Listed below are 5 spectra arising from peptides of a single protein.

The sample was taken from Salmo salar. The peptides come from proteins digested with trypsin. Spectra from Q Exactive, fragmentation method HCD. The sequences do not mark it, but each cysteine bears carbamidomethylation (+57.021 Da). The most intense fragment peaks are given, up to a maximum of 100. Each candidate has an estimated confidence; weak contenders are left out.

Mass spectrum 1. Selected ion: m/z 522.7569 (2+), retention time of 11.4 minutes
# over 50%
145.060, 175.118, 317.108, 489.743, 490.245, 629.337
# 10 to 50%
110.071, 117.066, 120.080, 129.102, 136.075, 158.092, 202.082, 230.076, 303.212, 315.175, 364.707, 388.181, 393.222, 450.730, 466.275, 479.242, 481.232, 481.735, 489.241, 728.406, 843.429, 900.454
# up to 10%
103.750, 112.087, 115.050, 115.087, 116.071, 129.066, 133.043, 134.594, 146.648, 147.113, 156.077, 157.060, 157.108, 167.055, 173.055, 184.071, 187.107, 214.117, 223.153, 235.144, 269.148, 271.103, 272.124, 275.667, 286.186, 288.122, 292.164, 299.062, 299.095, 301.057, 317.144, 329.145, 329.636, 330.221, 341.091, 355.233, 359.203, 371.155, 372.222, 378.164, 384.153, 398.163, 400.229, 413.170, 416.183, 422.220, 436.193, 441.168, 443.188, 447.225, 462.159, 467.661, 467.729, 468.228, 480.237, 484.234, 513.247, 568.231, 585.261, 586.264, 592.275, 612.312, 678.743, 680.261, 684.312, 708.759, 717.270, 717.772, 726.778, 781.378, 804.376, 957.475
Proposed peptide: SGGDVYYKR - 0.99
Labelled peaks: 629.337 y4, 175.118 y1, 145.060 b2, 317.108 b4, 466.275 y3, 728.406 y5, 117.066 a2, 202.082 b3, 479.242 y8++, 900.454 y7, 364.707 y5++, 230.076 internal-GGD, 450.730 y7++, 136.075 Imm-Y, 303.212 y2, 315.175 y4++, 158.092 y1-NH3, 843.429 y6, 422.220 y6++, 612.312 y4-NH3, 112.087 Imm-R-NH3, 957.475 y8, 157.108 y1-H2O, 292.164 internal-YK, 272.124 internal-GDV, 286.186 y2-NH3, 299.095 b4-H2O, 184.071 b3-H2O, 173.055 internal-GD, 329.145 internal-GGDV, 115.050 internal-GG, 378.164 internal-DVY, 398.163 b5-H2O

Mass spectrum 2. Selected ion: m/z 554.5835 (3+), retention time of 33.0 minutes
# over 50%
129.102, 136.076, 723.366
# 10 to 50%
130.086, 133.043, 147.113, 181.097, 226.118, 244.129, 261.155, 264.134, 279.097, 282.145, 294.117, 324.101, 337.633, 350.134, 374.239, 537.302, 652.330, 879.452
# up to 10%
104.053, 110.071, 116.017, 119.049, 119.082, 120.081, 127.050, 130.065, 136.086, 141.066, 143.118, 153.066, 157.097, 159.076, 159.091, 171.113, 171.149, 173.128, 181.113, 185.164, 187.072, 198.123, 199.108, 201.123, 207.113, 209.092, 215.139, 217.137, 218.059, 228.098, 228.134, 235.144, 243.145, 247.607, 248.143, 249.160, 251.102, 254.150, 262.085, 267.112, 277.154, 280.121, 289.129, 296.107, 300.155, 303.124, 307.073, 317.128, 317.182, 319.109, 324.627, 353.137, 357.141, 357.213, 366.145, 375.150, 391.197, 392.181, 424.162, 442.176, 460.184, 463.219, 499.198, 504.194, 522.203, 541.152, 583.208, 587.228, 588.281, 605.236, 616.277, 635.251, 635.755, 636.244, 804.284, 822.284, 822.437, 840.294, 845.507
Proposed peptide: YCPTTCGVADYLNK - 0.99
Labelled peaks: 136.076 Imm-Y, 129.102 y1-H2O, 723.366 y6, 261.155 y2, 133.043 Imm-C(cam), 324.101 b2, 537.302 y4, 350.134 internal-ADY, 652.330 y5, 374.239 y3, 147.113 y1, 282.145 internal-PTT-H2O, 879.452 y8, 244.129 y2-NH3, 130.086 y1-NH3, 296.107 a2, 840.294 b7, 392.181 internal-DYL, 460.184 internal-CPTT, 605.236 b5-H2O, 317.128 internal-CGV, 228.134 internal-GVA, 522.203 b4, 822.284 b7-H2O, 243.145 y2-H2O, 822.437 y7, 463.219 internal-ADYL, 504.194 b4-H2O, 300.155 internal-PTT, 357.213 y3-NH3, 319.109 internal-TCG, 616.277 internal-PTTCGV, 391.197 internal-YLN

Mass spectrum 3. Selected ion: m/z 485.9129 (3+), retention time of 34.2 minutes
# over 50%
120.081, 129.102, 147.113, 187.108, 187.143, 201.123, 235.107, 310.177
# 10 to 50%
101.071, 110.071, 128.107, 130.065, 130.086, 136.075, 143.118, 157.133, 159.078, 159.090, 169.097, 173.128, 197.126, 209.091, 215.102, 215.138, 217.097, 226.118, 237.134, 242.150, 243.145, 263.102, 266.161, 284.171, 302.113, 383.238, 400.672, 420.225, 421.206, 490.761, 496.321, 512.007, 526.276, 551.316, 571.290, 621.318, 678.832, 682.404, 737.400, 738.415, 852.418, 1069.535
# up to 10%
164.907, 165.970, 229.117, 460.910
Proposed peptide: VDFNKDWIQYK - 0.99
Labelled peaks: 120.081 Imm-F, 129.102 y1-H2O, 147.113 y1, 187.108 a2, 310.177 y2, 130.086 y1-NH3, 852.418 y6, 136.075 Imm-Y, 215.102 b2, 420.225 y3-H2O, 551.316 y4, 101.071 Imm-Q, 421.206 y3-NH3, 159.090 Imm-W, 737.400 y5, 490.761 y7++, 678.832 y10++, 621.318 y9++

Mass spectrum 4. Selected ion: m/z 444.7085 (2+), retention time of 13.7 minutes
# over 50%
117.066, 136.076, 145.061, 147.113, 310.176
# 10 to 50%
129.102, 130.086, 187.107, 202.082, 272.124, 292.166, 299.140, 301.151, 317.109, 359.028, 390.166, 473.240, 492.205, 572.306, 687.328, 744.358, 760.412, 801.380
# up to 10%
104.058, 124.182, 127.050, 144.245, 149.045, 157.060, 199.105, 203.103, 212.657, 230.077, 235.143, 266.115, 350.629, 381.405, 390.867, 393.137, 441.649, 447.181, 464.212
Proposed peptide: SGGDVYYK - 0.99
Labelled peaks: 145.061 b2, 310.176 y2, 117.066 a2, 136.076 Imm-Y, 147.113 y1, 129.102 y1-H2O, 473.240 y3, 744.358 y6, 801.380 y7, 572.306 y4, 272.124 internal-GDV, 130.086 y1-NH3, 317.109 b4, 202.082 b3, 292.166 y2-H2O, 230.077 internal-GGD, 127.050 b2-H2O

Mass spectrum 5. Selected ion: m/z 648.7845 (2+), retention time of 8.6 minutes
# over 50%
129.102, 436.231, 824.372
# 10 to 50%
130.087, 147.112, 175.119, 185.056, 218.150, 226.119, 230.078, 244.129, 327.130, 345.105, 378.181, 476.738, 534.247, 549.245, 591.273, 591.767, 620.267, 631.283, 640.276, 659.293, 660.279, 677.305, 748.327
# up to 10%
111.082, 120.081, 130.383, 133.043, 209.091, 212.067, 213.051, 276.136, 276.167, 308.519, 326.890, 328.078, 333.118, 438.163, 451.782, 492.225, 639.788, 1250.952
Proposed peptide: DNDKFQGNCAK - 0.99
Labelled peaks: 129.102 y1-H2O, 824.372 y7, 549.245 y5, 147.112 y1, 244.129 internal-DK, 677.305 y6, 230.078 b2, 130.087 y1-NH3, 660.279 y6-NH3, 378.181 y3, 640.276 parent-NH3++, 218.150 y2, 620.267 b5, 345.105 b3, 476.738 y8++, 534.247 y9++, 591.273 y10++, 748.327 b6, 133.043 Imm-C(cam), 328.078 b3-NH3, 276.136 internal-FQ, 492.225 y4, 212.067 b2-H2O, 213.051 b2-NH3, 120.081 Imm-F

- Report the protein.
  Fibrinogen gamma chain (fgg, A0A1S3RF10).

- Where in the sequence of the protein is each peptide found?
  YCPTTCGVADYLNK (40-53), SGGDVYYK (96-103), SGGDVYYKR (96-104), VDFNKDWIQYK (221-231), DNDKFQGNCAK (337-347).

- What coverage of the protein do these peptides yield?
  10% of the protein: 45 of 429 residues.